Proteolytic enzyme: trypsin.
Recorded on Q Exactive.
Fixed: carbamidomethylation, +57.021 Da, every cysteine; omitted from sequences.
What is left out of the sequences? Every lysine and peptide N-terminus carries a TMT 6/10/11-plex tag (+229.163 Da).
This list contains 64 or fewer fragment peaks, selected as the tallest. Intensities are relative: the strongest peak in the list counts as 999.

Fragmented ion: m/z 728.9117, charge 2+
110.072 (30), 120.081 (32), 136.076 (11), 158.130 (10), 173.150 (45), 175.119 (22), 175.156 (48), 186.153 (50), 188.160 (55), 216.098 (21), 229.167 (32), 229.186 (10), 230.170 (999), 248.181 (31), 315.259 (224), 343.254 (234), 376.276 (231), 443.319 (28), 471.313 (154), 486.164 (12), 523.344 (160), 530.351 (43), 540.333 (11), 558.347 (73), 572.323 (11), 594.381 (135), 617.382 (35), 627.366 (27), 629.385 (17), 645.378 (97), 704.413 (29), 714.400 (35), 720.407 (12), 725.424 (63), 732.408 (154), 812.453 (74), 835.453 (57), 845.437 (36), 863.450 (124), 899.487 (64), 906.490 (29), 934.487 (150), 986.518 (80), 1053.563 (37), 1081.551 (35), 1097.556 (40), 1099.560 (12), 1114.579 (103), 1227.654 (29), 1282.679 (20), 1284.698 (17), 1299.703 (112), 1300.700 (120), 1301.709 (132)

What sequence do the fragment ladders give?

Precursor m/z = 728.9117, charge = 2+, neutral mass = 1455.809 Da.

y series, C-terminal end first, starting from the mass of water plus a proton (19.018):
y1 376.276: +357.258 = K(+229.16)
y2 523.344: +147.068 = F
y3 594.381: +71.037 = A
y4 725.424: +131.043 = M
y5 812.453: +87.029 = S
y6 899.487: +87.034 = S
y7 986.518: +87.031 = S
y8 1114.579: +128.061 = Q
Step from the last y ion to MH+: 342.24 = L/I with the terminal +229.16

b ions, from the N-terminus, starting at a proton (1.007):
b1 343.254: +342.247 = L/I with the terminal +229.16
b2 471.313: +128.059 = Q
b3 558.347: +87.034 = S
b4 645.378: +87.031 = S
b5 732.408: +87.030 = S
b6 863.450: +131.042 = M
b7 934.487: +71.037 = A
b8 1081.551: +147.064 = F
The gap from the last b ion to the whole peptide (MH+, less water) is 357.25, which corresponds to K(+229.16)

IQSSSMAFK is the matched peptide, and its calculated mass is 1455.816 Da. The steps do not tell L from I, so the letters chosen there are not shown by the ladders.

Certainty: firm
Peak identities:
376.276,y1
523.344,y2
594.381,y3
725.424,y4
812.453,y5
899.487,y6
986.518,y7
1114.579,y8
343.254,b1
471.313,b2
558.347,b3
645.378,b4
732.408,b5
863.450,b6
934.487,b7
1081.551,b8
1097.556,y8-NH3
540.333,b3-H2O
627.366,b4-H2O
714.400,b5-H2O
845.437,b6-H2O
315.259,a1
443.319,a2
530.351,a3
617.382,a4
704.413,a5
835.453,a6
906.490,a7
1053.563,a8
720.407,precursor-NH3(2+)
216.098,int(QS)
120.081,imm F
230.170,tag ion